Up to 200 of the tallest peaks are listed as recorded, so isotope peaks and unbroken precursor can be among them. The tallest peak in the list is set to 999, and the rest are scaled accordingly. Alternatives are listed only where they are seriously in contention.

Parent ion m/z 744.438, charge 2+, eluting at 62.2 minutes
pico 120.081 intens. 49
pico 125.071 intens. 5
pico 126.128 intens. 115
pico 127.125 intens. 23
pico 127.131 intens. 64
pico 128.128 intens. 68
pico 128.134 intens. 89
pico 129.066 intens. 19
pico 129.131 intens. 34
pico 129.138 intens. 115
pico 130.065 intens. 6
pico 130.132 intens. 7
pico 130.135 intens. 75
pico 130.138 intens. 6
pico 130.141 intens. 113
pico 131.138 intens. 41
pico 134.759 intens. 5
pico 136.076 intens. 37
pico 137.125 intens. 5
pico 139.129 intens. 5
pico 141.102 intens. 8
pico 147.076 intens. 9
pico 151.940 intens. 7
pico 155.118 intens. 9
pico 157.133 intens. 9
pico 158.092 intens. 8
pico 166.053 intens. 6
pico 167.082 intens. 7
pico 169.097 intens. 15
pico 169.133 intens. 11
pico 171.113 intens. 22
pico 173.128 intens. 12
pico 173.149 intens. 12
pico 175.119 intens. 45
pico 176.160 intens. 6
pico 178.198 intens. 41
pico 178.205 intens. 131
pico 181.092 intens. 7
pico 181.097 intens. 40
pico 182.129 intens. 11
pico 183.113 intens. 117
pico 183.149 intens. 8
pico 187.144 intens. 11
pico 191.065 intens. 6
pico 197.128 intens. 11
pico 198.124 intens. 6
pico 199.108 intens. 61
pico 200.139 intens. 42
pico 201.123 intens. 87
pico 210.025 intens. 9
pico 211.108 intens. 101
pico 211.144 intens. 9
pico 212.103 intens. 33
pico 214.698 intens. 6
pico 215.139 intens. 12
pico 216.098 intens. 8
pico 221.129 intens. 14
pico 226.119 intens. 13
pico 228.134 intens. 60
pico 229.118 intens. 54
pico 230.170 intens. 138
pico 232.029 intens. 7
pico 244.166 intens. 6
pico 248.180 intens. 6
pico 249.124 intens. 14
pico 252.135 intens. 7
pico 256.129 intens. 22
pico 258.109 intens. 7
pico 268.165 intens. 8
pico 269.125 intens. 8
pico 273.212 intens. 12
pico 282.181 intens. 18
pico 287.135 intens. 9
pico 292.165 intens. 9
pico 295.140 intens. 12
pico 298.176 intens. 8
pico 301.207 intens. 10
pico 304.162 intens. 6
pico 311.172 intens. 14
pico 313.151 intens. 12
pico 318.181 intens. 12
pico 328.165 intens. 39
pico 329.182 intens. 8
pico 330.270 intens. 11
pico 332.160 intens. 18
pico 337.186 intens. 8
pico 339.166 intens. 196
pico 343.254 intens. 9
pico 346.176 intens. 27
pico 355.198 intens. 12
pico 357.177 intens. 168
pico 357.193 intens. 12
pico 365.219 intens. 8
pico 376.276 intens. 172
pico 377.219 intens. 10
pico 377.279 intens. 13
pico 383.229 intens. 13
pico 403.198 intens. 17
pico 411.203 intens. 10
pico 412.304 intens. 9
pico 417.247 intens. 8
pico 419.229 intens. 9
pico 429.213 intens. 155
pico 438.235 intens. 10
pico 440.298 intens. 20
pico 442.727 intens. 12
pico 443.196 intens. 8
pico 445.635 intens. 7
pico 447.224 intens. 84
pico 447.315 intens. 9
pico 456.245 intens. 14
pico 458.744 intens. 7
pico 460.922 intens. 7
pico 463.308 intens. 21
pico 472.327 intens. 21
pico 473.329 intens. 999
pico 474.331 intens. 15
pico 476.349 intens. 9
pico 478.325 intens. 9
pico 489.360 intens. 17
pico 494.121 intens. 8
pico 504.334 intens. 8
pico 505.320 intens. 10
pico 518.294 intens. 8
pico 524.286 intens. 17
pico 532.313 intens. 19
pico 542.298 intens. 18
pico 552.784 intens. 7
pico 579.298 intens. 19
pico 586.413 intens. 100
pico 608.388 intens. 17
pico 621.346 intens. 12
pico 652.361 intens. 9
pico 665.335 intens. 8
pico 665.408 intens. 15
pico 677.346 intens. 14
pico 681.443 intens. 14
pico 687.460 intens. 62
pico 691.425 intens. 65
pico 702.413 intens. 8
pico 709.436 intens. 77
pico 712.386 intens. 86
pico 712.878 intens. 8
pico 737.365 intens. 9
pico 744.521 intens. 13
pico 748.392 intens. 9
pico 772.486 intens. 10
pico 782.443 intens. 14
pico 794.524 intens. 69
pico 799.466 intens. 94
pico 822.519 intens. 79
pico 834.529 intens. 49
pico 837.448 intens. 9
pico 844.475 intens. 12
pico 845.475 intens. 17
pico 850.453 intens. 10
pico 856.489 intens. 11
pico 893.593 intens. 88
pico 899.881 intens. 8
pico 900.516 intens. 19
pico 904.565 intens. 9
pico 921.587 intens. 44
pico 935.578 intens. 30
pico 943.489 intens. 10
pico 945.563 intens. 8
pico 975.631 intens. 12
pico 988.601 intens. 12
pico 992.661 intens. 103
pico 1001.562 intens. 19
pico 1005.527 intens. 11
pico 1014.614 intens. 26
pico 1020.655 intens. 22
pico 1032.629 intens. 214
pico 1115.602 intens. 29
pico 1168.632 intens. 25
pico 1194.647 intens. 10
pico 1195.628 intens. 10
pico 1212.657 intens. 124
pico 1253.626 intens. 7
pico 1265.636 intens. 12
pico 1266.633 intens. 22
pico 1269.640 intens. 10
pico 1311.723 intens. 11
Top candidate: EVQVPTFTIPK[TMT6plex] (very high)
Mods: a TMT 6/10/11-plex tag on K11
Matched intensity: 58%
Cleavages seen: 9 of 10
Protein match: Apolipoprotein B-100 (Apob, E9Q414)
Taxon: Mus musculus
Order taken from the database: E1-V2
Annotation:
376.276  y1 +K[TMT6plex]
473.329  y2 +P
586.413  y3 +I
687.460  y4 +T
834.529  y5 +F
935.578  y6 +T
1032.629  y7 +P
229.118  b2 +EV
357.177  b3 +Q
456.245  b4 +V
1014.614  y7-H2O
211.108  b2-H2O
339.166  b3-H2O
438.235  b4-H2O
201.123  a2
329.182  a3
169.133  int VP-CO
171.113  int PT-CO
181.097  int PT-H2O
183.149  int IP-CO
187.144  int TI-CO
197.128  int VP
199.108  int PT
200.139  int VQ-CO
211.144  int IP
215.139  int TI
221.129  int TF-CO
228.134  int VQ
249.124  int TF
298.176  int VPT
328.165  int PTF-H2O
346.176  int PTF
447.224  int PTFT
120.081  immonium F
230.170  cleaved tag
126.128  reporter
127.125  reporter
127.131  reporter
128.128  reporter
128.134  reporter
129.131  reporter
129.138  reporter
130.132  reporter
130.135  reporter
130.138  reporter
130.141  reporter
131.138  reporter
377.279  y1 13C
474.331  y2 13C

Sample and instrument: The sample comes from Mus musculus. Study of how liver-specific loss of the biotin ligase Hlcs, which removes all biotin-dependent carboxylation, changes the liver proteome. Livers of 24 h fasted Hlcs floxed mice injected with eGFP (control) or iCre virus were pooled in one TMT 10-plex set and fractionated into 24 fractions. Experimental condition: run type: fraction series; material: liver; genotype: Hlcs floxed; time: 24 h fasted; tmt mix: eGFP-injected control and iCre-injected Hlcs liver knockout; fraction: 3. The digestion used trypsin. MS instrument: Orbitrap Fusion Lumos | fragmentation: HCD.